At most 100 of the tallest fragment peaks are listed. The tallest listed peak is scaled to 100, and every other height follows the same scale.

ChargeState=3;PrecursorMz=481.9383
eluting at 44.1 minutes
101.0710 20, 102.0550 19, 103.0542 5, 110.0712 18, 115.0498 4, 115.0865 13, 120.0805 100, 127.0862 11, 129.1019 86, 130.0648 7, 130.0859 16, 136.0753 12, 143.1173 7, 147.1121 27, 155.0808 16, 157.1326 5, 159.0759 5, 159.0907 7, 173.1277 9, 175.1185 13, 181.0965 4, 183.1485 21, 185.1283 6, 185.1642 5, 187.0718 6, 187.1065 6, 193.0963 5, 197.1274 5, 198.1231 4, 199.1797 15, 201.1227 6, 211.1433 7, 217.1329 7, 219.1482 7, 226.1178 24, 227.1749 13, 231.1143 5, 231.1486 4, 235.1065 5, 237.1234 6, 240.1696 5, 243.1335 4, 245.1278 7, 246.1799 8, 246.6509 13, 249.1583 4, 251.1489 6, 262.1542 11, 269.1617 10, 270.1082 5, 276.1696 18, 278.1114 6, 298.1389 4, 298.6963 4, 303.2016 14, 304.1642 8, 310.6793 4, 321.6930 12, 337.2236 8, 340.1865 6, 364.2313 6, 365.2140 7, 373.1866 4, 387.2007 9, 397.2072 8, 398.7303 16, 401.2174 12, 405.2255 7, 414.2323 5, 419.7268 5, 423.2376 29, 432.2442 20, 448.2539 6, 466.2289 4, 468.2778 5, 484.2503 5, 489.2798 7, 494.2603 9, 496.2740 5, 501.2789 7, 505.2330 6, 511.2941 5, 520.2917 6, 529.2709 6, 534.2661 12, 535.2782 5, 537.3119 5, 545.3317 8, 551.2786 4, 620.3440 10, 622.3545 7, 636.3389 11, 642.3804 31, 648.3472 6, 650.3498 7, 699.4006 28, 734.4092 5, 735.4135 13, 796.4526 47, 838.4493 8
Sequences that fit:
  FKFPQPGPIEGVK [0.99]
Calculated monoisotopic mass: 1442.7922 Da; Share of listed intensity explained: 51%; Cleavages seen: 11 of 12; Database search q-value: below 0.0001; Protein's organism: Phaeodactylum tricornutum
Ions assigned:
immonium Q 101.0710
immonium E 102.0550
immonium F 120.0805
y1-18 129.1019
y1-17 130.0859
y1 147.1121
y2 246.1799
b2 276.1696
y3 303.2016
y6^2 321.6930
PIE internal 340.1865
PGPI internal 365.2140
FPQ internal 373.1866
GPIE internal 397.2072
y8^2 398.7303
b3-18 405.2255
y4-18 414.2323
b3 423.2376
y4 432.2442
PGPIE internal 494.2603
PIEGV internal 496.2740
KFPQ internal 501.2789
b4 520.2917
y5 545.3317
PGPIEG internal 551.2786
y6 642.3804
b5 648.3472
y7 699.4006
y8 796.4526

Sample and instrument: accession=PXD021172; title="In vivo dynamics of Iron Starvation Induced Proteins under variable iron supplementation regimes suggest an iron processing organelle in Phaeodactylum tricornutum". Species sampled: Phaeodactylum tricornutum. Sample conditions: material: cells. The digesting enzyme was trypsin. Measured on Q Exactive Plus.